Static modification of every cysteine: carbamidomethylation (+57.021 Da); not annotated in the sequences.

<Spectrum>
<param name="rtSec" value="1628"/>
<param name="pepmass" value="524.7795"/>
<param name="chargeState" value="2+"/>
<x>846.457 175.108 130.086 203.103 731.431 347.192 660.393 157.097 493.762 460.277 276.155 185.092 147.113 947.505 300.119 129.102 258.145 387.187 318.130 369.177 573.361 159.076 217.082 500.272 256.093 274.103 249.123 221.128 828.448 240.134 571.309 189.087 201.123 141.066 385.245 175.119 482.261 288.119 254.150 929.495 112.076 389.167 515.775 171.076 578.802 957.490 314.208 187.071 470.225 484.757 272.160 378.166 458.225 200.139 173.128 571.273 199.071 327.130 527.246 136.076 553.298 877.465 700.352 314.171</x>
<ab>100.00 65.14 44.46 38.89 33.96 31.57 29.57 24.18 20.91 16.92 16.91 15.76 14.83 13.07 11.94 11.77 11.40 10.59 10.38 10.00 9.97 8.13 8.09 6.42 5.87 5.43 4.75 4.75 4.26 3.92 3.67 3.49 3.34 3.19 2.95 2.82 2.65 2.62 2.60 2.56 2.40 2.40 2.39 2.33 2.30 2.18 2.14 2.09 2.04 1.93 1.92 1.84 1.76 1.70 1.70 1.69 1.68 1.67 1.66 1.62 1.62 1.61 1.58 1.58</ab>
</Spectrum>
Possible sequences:
* TTDASLIAEK (99%)
Mods: none | Error: -0.3 ppm | Intensity explained: 83% | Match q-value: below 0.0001 | Source protein: Adenylate kinase (adk, A0AA86AKX4) | Location: 16-25 | Species: Sulfurospirillum multivorans | Observed mass: 1047.544 Da | Stretches of unproven order: none
Annotated peaks: 846.457: y8, 175.108: a2, 130.086: y1-NH3, 203.103: b2, 731.431: y7, 347.192: y3, 660.393: y6, 460.277: y4, 276.155: y2, 185.092: b2-H2O, 147.113: y1, 947.505: y9, 300.119: b3-H2O, 129.102: y1-H2O, 258.145: y2-H2O, 387.187: DASL internal, 318.130: b3, 573.361: y5, 159.076: AS internal, 217.082: TD internal, 256.093: DAS-H2O internal, 274.103: DAS internal, 828.448: y8-H2O, 189.087: TD-CO internal, 201.123: SL internal, 141.066: AS-H2O internal, 385.245: ASLI internal, 288.119: TDA internal, 254.150: ASL-H2O internal, 929.495: y9-H2O, 389.167: b4, 515.775: prec-H2O²⁺, 314.208: SLI internal, 187.071: DA internal, 272.160: ASL internal, 173.128: SL-CO internal, 571.273: b6-H2O, 199.071: TD-H2O internal, 314.171: IAE internal

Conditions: Species in the dataset: Sulfurospirillum multivorans and Sulfurospirillum cavolei NBRC 109482. Experimental condition: material: cells; extract: crude extract, short SDS gel cleanup. Cleavage enzyme: trypsin. Instrument: Orbitrap Fusion (fragmentation by HCD).